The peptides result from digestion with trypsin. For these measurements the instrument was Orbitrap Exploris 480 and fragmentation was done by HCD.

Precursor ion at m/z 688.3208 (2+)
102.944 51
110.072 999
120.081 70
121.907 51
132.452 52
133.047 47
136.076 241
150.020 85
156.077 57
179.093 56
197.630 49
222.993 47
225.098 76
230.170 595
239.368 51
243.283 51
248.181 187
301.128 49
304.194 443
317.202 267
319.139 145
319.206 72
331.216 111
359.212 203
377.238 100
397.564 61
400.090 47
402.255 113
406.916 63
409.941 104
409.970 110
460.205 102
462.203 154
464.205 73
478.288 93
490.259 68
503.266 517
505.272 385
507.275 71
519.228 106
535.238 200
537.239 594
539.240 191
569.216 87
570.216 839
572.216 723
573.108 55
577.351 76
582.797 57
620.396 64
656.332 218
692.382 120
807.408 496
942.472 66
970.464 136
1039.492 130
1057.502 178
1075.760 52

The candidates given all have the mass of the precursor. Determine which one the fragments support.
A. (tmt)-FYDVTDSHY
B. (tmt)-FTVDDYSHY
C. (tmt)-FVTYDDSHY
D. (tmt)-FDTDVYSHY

B
For the b and y ions, the match counts are 4 for A, 8 for B, 5 for C and 5 for D.

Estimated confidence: confident
Assigned peaks: y2 = 319.139, b1 = 377.238, b2 = 478.288, b3 = 577.351, b4 = 692.382, b5 = 807.408, b6 = 970.464, b7 = 1057.502, y2-18 = 301.128, b7-18 = 1039.492, a6 = 942.472, immonium H = 110.072, immonium F = 120.081, immonium Y = 136.076, tag ion = 230.170